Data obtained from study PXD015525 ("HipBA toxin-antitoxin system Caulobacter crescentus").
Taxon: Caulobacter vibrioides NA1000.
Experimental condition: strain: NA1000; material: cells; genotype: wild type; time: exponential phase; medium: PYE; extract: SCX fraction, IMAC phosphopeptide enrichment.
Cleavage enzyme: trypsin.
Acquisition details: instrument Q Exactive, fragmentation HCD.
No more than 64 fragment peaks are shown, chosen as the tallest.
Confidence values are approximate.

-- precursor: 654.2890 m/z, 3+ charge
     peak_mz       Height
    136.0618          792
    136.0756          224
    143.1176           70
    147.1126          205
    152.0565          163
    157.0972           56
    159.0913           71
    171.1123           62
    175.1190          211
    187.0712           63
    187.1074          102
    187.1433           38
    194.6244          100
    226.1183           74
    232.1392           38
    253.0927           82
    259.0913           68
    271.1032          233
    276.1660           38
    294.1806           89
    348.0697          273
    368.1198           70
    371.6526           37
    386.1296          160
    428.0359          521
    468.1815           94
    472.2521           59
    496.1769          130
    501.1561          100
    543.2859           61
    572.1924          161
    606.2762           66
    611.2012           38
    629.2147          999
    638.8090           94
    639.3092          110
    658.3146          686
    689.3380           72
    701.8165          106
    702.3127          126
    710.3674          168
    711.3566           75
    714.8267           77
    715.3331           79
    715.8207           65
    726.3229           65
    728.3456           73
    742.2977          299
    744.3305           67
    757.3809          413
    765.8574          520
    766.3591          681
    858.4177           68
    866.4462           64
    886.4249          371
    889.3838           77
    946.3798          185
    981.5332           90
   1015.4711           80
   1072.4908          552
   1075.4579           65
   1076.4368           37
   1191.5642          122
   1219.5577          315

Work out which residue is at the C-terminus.
The residue is aspartate (D).

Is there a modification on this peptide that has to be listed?
No, none.

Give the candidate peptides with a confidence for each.
RVSEADVEEGFIGADDHD
Match probability: 99%

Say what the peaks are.
int IG-CO	143.1176
int IG	171.1123
int AD	187.0712
int VS	187.1074
y2-H2O	253.0927
int EE	259.0913
y2	271.1032
y3-H2O	368.1198
y7^2	371.6526
y3	386.1296
b4	472.2521
y4	501.1561
b5	543.2859
y5	572.1924
y6-H2O	611.2012
y6	629.2147
b6	658.3146
y7	742.2977
b7	757.3809
b8	886.4249
y9	946.3798
b9	1015.4711
b10	1072.4908
a11	1191.5642
b11	1219.5577

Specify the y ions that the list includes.
y2, y3, y4, y5, y6, y7 and y9.

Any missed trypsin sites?
1 in total, after R1.